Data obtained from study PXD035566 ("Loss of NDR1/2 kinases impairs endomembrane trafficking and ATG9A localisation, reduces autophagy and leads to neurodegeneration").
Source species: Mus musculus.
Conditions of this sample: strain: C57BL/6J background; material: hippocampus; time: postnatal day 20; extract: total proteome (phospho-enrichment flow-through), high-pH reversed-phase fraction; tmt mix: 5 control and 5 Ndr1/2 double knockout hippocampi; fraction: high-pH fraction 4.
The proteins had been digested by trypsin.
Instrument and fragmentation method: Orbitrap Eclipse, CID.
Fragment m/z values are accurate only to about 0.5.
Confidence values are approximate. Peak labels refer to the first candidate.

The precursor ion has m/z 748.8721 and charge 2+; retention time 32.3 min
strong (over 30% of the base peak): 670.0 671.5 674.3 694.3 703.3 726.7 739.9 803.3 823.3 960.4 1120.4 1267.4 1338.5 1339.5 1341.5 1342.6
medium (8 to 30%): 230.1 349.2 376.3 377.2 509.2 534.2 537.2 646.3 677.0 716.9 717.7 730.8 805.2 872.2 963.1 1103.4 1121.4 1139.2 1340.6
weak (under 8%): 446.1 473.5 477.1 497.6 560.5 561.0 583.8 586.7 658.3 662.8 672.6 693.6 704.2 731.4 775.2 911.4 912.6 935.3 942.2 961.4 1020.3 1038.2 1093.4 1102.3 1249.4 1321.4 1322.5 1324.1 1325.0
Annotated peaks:
a1: 349.2
y1: 376.3
y2: 477.1
a2: 509.2
y3: 534.2
b2: 537.2
a3: 646.3
b3: 674.3
y4: 694.3
p-H2O++: 739.9
b4: 803.3
y5-H2O: 805.2
y5: 823.3
a5: 935.3
y6: 960.4
y6 M+1: 961.4
b5: 963.1
b6: 1020.3
a7: 1093.4
y7-H2O: 1102.3
b7-H2O or y7-NH3: 1103.4
y7: 1120.4
ID: [TMT6plex]-FC[Carbamidomethyl]HEC[Carbamidomethyl]GTK[TMT6plex]
How sure: 99%
Modified residues: a TMT 6/10/11-plex tag on the N-terminus, carbamidomethylation on C2, carbamidomethylation on C5 and a TMT 6/10/11-plex tag on K8
Elemental formula: C58[13C]8H103N15[15N]2O18S2
Error: -1.4 ppm
Share of listed intensity explained: 46%
Bond coverage: 7 of 7
Order not fixed by the main ion series: none